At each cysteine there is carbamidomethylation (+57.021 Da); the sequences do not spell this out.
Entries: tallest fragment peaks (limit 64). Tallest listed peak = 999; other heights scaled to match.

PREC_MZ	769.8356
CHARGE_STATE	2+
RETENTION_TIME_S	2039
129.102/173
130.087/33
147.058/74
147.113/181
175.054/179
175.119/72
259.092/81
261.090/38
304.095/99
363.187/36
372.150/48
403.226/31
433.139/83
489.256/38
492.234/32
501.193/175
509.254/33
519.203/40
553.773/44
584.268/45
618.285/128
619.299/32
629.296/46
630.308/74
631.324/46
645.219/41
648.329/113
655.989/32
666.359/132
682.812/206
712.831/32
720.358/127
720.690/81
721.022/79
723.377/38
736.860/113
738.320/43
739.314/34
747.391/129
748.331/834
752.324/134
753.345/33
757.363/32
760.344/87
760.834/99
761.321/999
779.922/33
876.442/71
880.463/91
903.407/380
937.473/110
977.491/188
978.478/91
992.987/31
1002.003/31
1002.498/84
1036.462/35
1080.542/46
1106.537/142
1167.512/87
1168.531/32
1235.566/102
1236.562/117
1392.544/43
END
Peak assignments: 147.113: y1+ +K, 363.187: y3+ +SE, 492.234: y4+ +E, 648.329: y5+ +R, 747.391: y6+ +V, 876.442: y7+ +E, 977.491: y8+ +T, 489.256: y8++, 1106.537: y9+ +E, 553.773: y9++, 1235.566: y10+ +E, 618.285: y10++, 682.812: y11++ +E, 175.054: b1+ +(carb)-M, 304.095: b2+ +E, 433.139: b3+ +E, 1392.544: b11+, 129.102: y1-H2O+, 130.087: y1-NH3+, 645.219: b5-H2O+, 147.058: a1+, 760.834: p-H2O++, 761.321: p-NH3++, 259.092: internal EE, 1236.562: y10+ iso1
Sequences that fit:
1. (carb)-MEEETEVRESEK (0.99)
Formula: C60H99N17O28S
Mass error: +0.0 ppm
Bonds covered: 10 of 11
From protein: Pinin (PNN, Q9H307)

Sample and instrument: Organism of origin: Homo sapiens. Experimental condition: strain: U2OS; treatment: untreated; time: 0 h; extract: His10-SUMO-2 conjugate purification (denaturing). Digestion protease: trypsin. Fragmented using HCD.